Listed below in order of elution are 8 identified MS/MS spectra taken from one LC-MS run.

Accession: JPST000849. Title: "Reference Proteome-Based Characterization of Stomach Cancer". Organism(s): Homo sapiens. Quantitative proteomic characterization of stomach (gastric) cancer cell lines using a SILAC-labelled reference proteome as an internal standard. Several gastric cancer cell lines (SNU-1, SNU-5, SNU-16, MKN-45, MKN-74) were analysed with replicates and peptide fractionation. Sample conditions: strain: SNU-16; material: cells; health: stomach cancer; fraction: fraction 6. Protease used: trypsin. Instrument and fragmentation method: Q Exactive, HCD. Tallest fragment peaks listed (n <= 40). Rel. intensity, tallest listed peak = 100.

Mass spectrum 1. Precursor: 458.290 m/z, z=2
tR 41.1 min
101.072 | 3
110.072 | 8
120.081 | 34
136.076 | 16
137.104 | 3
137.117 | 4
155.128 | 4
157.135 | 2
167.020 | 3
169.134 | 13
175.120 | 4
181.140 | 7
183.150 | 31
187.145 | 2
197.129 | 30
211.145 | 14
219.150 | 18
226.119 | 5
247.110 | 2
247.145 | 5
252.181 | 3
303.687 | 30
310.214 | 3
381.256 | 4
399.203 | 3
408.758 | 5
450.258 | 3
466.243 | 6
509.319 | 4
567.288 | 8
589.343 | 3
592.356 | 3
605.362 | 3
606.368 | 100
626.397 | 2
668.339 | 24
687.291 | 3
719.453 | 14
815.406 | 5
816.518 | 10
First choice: VPIPQVTR[Label:13C(6)]
Estimated probability: 99%
Source protein: Ribosome-recycling factor, mitochondrial (MRRF, Q96E11)
Neutral mass: 914.565 Da
Order not shown by the fragments: V6-T7
Explained peaks: {"606.37": "y5", "183.15": "int(PI-CO)", "303.69": "y5++", "197.13": "b2", "719.45": "y6", "211.15": "int(PI)", "169.13": "a2", "181.14": "y1", "226.12": "int(PQ)", "408.76": "y7++", "509.32": "y4", "381.26": "y3", "310.21": "b3", "589.34": "y5-NH3", "101.07": "imm Q"}

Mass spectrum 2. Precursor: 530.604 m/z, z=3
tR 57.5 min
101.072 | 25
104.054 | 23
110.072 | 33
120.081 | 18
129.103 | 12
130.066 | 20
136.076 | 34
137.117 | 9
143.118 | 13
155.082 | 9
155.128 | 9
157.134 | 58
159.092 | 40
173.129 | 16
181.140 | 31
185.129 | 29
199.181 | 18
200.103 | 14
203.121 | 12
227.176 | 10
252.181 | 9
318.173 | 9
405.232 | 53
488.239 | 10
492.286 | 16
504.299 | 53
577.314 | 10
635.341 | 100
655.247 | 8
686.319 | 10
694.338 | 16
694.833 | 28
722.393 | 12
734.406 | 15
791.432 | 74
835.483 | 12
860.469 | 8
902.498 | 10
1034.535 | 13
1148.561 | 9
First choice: LAQENGWGVMVSHR[Label:13C(6)]
Estimated probability: 99%
Source protein: Gamma-enolase (ENO2, P09104)
Neutral mass: 1588.790 Da
Order not shown by the fragments: L1-A2, Q3-N5, G6-W7, S12-H13
Explained peaks: {"635.34": "y5", "791.43": "y7", "157.13": "a2", "405.23": "y3", "504.30": "y4", "159.09": "imm W", "110.07": "imm H", "181.14": "y1", "185.13": "b2", "694.83": "y12-NH3++", "101.07": "imm Q", "104.05": "imm M", "694.34": "y12-H2O++", "734.41": "y6", "200.10": "int(AQ)", "1034.54": "y9", "203.12": "y3++", "318.17": "y5++"}

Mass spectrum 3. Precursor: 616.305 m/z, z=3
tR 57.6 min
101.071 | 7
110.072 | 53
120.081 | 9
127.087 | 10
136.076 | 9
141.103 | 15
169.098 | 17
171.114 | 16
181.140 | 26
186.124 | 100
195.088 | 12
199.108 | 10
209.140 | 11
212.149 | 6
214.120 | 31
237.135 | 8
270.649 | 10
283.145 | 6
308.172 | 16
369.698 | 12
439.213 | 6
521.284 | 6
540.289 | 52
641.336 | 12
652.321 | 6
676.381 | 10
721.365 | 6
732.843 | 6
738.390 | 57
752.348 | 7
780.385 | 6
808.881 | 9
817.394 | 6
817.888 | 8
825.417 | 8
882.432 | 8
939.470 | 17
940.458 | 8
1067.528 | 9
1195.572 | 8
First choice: NVLGHMQQGGSPTPFDR[Label:13C(6)]
Estimated probability: 99%
Source protein: ATP-dependent 6-phosphofructokinase, muscle type (PFKM, P08237)
Neutral mass: 1845.893 Da
Order not shown by the fragments: N1-V2, L3-H5, P14-D16
Explained peaks: {"186.12": "a2", "738.39": "y6", "110.07": "imm H", "540.29": "y4", "214.12": "b2", "181.14": "y1", "939.47": "y9", "308.17": "int(LGH)", "171.11": "int(LG)", "195.09": "int(GH)", "641.34": "y5", "369.70": "y6++", "270.65": "y4++", "199.11": "int(PT)", "120.08": "imm F", "1067.53": "y10", "808.88": "y15-NH3++", "1195.57": "y11", "882.43": "y8", "825.42": "y7", "817.89": "y15++ iso1", "752.35": "y14-NH3++", "101.07": "imm Q", "652.32": "b6", "817.39": "y15++", "439.21": "int(LGHM)", "780.39": "b7", "721.37": "y6-NH3", "521.28": "b5"}

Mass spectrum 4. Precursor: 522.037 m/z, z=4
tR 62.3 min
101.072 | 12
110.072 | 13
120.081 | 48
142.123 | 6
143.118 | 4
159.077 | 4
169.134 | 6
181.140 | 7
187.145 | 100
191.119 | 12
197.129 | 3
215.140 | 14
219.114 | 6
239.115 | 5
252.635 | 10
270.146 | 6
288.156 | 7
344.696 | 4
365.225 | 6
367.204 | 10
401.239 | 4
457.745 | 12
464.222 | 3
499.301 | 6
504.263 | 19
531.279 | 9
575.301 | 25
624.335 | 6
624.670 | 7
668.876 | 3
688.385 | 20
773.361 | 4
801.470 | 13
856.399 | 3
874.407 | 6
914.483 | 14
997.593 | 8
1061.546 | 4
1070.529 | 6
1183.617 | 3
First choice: TITGFQTHTTPVLLAHGER[Label:13C(6)]
Estimated probability: 99%
Source protein: 26S proteasome non-ATPase regulatory subunit 2 (PSMD2, Q13200)
Neutral mass: 2084.119 Da
Order not shown by the fragments: T1-I2, T3-T7, H8-T10, P11-V12, G17-E18
Explained peaks: {"187.15": "a2", "120.08": "imm F", "575.30": "y5", "688.39": "y6", "504.26": "y4", "215.14": "b2", "110.07": "imm H", "801.47": "y7", "101.07": "imm Q", "367.20": "y3", "252.64": "y4++", "997.59": "y9", "624.67": "y17+++ iso1", "181.14": "y1", "288.16": "y5++", "1070.53": "b10-H2O", "499.30": "y9++", "624.34": "y17+++", "239.12": "int(TH)", "344.70": "y6++", "159.08": "int(TG)", "401.24": "y7++", "668.88": "y12++", "197.13": "b2-H2O"}

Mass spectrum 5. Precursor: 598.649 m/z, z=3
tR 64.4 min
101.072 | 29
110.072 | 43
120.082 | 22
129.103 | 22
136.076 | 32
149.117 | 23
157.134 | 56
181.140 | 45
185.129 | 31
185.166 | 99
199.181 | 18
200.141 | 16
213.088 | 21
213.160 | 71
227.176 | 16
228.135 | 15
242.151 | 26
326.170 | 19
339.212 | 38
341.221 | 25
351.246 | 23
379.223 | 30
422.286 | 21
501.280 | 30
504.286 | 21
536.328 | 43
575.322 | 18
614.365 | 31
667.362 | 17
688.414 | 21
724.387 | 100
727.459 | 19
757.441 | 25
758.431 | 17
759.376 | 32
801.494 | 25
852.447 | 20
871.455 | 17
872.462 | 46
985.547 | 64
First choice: AIGVLTSGGDAQGMNAAVR[Label:13C(6)]
Estimated probability: 99%
Neutral mass: 1792.925 Da
Order not shown by the fragments: A1-I2, L5-D10, A17-V18
Explained peaks: {"724.39": "y7", "157.13": "a2", "181.14": "y1", "536.33": "y5", "185.13": "b2", "101.07": "imm Q", "242.15": "b3", "341.22": "b4", "351.25": "y3", "422.29": "y4", "852.45": "y8", "871.46": "b10", "667.36": "y6"}

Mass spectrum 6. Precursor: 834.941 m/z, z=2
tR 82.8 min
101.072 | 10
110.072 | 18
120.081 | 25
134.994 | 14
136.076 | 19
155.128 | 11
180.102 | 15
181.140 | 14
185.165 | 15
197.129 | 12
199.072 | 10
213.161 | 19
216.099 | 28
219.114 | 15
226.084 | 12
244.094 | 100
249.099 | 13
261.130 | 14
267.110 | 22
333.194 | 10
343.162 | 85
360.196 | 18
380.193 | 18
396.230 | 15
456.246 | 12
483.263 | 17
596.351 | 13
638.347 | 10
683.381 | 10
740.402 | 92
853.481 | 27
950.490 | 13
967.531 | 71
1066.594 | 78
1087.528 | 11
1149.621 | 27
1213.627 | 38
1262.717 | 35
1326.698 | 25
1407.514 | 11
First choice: NEVLM[Oxidation]VNIGSLSTGGR[Label:13C(6)]
Estimated probability: 99%
Neutral mass: 1667.867 Da
Order not shown by the fragments: N1-E2, T13-G15
Explained peaks: {"244.09": "b2", "740.40": "y8", "343.16": "b3", "1066.59": "y11", "967.53": "y10", "1213.63": "y12", "1262.72": "y13-CH4SO", "216.10": "a2", "853.48": "y9", "213.16": "int(VL)", "360.20": "int(VLM[Oxidation])", "483.26": "y5", "185.17": "int(VL-CO)", "396.23": "y4", "261.13": "int(LM[Oxidation])", "181.14": "y1", "596.35": "y6", "950.49": "y10-NH3", "226.08": "b2-H2O", "456.25": "b4", "683.38": "y7"}

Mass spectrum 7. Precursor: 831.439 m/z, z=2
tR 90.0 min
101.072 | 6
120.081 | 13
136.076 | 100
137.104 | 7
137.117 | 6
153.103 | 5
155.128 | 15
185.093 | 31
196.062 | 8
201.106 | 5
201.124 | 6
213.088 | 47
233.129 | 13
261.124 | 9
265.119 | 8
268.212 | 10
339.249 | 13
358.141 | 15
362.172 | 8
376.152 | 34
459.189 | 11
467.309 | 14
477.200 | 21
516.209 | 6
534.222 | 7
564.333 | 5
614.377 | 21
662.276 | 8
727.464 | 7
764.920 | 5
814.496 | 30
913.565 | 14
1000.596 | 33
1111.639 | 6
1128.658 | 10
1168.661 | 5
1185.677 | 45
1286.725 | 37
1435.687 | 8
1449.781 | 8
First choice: DPYTGQSVSLFQALK[Label:13C(6)15N(2)]
Estimated probability: 99%
Source protein: Plectin (PLEC, Q15149)
Neutral mass: 1660.863 Da
Order not shown by the fragments: D1-P2
Explained peaks: {"136.08": "imm Y", "213.09": "b2", "1185.68": "y11", "1286.73": "y12", "376.15": "b3", "1000.60": "y9", "185.09": "a2", "814.50": "y7", "614.38": "y5", "477.20": "b4", "155.13": "y1", "358.14": "b3-H2O", "913.57": "y8", "467.31": "y4", "339.25": "y3", "120.08": "imm F", "233.13": "int(PY-CO)", "459.19": "b4-H2O", "268.21": "y2", "1128.66": "y10", "261.12": "int(PY)", "265.12": "int(YT)", "1449.78": "y13", "362.17": "int(PYT)", "662.28": "b6", "727.46": "y6", "534.22": "b5", "137.12": "y1-H2O", "101.07": "imm Q", "516.21": "b5-H2O", "201.12": "int(SL)", "764.92": "y14-H2O++"}

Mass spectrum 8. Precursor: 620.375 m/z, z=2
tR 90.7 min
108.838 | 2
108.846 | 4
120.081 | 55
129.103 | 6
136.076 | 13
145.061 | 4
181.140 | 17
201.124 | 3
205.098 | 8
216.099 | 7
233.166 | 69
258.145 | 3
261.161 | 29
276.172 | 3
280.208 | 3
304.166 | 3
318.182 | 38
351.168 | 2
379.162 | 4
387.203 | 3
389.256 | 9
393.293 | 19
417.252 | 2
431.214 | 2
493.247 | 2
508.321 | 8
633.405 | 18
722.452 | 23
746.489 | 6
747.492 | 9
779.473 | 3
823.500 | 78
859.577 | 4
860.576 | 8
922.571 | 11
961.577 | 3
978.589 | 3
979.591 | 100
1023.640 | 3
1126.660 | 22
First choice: IFGVTTLDIVR[Label:13C(6)]
Estimated probability: 99%
Source protein: Malate dehydrogenase, mitochondrial (MDH2, P40926)
Neutral mass: 1238.735 Da
Order not shown by the fragments: T6-L7
Explained peaks: {"979.59": "y9", "823.50": "y7", "233.17": "a2", "120.08": "imm F", "318.18": "b3", "261.16": "b2", "722.45": "y6", "1126.66": "y10", "393.29": "y3", "181.14": "y1", "922.57": "y8", "389.26": "a4", "508.32": "y4", "205.10": "int(FG)", "304.17": "int(FGV)", "961.58": "y9-H2O", "201.12": "int(VT)", "258.15": "int(GVT)", "280.21": "y2", "431.21": "int(TTLD)", "417.25": "b4"}